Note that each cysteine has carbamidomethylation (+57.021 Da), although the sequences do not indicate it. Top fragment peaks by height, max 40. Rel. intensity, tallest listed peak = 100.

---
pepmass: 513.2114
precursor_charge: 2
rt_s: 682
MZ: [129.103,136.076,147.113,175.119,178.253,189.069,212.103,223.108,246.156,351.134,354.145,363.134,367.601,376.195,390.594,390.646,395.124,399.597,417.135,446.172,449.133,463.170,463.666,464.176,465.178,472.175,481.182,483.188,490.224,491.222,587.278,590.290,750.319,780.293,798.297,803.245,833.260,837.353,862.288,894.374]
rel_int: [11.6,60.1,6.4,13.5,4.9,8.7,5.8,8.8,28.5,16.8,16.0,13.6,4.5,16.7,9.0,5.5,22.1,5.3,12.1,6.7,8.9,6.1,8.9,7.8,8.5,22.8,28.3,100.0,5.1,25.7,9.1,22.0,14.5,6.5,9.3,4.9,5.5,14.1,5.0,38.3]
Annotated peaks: y1 +R = 175.119 | y3 +NS = 376.195 | y4 +D = 491.222 | y5 +V = 590.290 | y6 +C = 750.319 | y7 +S = 837.353 | y8 +G = 894.374 | b2 +MG = 189.069
Possible sequences:
* MGSCVDNSR | secure, 99%
Chemical formula: C37H64N14O16S2
Matched intensity: 24%
Residues the ladder does not order: N7-S8

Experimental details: Derived from Moorella thermoacetica ATCC 39073. The sample: strain: ATCC 39073. Peptides were produced with trypsin as the protease. Instrument: Orbitrap Fusion Lumos, HCD.